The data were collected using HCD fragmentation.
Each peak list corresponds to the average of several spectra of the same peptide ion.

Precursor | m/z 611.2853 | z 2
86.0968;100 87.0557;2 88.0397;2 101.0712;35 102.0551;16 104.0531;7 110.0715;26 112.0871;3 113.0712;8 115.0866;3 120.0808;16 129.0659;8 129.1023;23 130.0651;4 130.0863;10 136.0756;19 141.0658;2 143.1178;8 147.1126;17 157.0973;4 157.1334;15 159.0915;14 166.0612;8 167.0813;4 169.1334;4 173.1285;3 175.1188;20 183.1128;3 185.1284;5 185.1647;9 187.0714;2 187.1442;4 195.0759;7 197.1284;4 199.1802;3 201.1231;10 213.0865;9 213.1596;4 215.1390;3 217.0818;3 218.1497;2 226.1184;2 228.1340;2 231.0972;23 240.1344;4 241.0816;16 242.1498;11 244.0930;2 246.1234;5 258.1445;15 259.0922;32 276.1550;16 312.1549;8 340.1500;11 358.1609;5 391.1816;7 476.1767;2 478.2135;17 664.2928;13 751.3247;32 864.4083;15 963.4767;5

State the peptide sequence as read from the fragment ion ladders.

The precursor is at m/z 611.2853, its charge is 2+, and its neutral mass is 1220.556 Da.

With water plus a proton (19.018) as the starting point, the y ladder from the C-terminus reads:
y1 147.1126: +128.0948 = K
y2 276.1550: +129.0424 = E
y3 391.1816: +115.0266 = D
y4 478.2135: +87.0319 = S
y5 664.2928: +186.0793 = W
y6 751.3247: +87.0319 = S
y7 864.4083: +113.0836 = L/I
y8 963.4767: +99.0684 = V
Step from the final y ion to the whole peptide (MH+): 258.09 = a mass that would fit E + E

b series, read from the N-terminus, starting from a proton (1.007):
b2 259.0922: +258.0849 = a mass that would fit E + E
b3 358.1609: +99.0687 = V

These singly charged ions give only part of the sequence: (258.0849 Da)VLSWSDEK. L stands for leucine or isoleucine, which have the same mass.

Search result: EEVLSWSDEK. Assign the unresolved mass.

258.0849: EE, 258.085 by calculation
Its calculated mass is 1220.556 Da, and the precursor gives 1220.556.

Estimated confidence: 0.99
Peak labels: 86.0968 (imm. L/I) | 88.0397 (imm. D) | 102.0551 (a1) | 129.1023 (y1-H2O) | 130.0863 (y1-NH3) | 147.1126 (y1) | 159.0915 (imm. W) | 173.1285 (internal LS-CO) | 183.1128 (internal LS-H2O) | 185.1647 (internal VL-CO) | 201.1231 (internal LS) | 213.1596 (internal VL) | 231.0972 (a2) | 241.0816 (b2-H2O) | 258.1445 (y2-H2O) | 259.0922 (b2) | 276.1550 (y2) | 340.1500 (b3-H2O) | 358.1609 (b3) | 391.1816 (y3) | 476.1767 (internal SWSD) | 478.2135 (y4) | 664.2928 (y5) | 751.3247 (y6) | 864.4083 (y7) | 963.4767 (y8)